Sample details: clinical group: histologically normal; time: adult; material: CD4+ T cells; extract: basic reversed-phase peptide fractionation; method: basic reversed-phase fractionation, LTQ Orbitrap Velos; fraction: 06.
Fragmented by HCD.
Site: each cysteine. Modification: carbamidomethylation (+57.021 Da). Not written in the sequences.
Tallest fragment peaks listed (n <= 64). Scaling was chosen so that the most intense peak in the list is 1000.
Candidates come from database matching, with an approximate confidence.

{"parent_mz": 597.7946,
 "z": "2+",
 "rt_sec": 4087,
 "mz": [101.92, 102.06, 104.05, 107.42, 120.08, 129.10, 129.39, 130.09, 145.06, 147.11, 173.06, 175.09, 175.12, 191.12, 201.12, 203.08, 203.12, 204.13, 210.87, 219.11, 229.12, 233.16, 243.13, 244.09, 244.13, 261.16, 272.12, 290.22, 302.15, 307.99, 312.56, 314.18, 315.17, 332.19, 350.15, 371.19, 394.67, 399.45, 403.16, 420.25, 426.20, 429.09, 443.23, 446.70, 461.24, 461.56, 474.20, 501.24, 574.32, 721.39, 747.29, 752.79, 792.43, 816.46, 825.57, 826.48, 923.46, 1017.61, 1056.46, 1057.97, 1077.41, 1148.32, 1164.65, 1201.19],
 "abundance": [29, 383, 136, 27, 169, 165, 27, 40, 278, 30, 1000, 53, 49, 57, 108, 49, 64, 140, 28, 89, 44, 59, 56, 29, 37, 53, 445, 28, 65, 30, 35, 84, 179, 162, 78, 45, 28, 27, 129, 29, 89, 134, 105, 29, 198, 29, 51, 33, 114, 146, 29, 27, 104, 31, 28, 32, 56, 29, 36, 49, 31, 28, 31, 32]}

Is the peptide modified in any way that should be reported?
Yes, it carries carbamylation on the N-terminus.

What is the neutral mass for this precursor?
1193.575 Da, where the mass equals 2 times (m/z − 1.00728).

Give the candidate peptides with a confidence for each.
1) [Carbamyl]-EVMAFIEQGK (very strong, 99%)

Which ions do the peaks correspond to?
b1 173.06 | b2 272.12 | E immonium 102.06 | a1 145.06 | y4 461.24 | y3-NH3 315.17 | F immonium 120.08 | y1-H2O 129.10 | y3 332.19 | y6 721.39 | y2 204.13 | M immonium 104.05 | b3 403.16 | y5 574.32 | y4-H2O 443.23 | y7 792.43 | int(AF) 219.11 | y3-H2O 314.18 | int(MAF) 350.15 | int(VMA) 302.15 | int(FI-CO) 233.16 | int(AF-CO) 191.12 | int(IE) 243.13 | y8 923.46 | int(MA-CO) 175.09 | int(FI) 261.16 | b4 474.20 | int(MA) 203.08 | int(IEQ) 371.19 | y1-NH3 130.09 | a2 244.13 | y1 147.11

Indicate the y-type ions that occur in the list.
y1, y2, y3, y4, y5, y6, y7 and y8.

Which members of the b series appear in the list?
b1, b2, b3 and b4.

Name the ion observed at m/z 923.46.
The ion observed at m/z 923.46 is y8. It represents the last 8 residues (MAFIEQGK), charge 1+.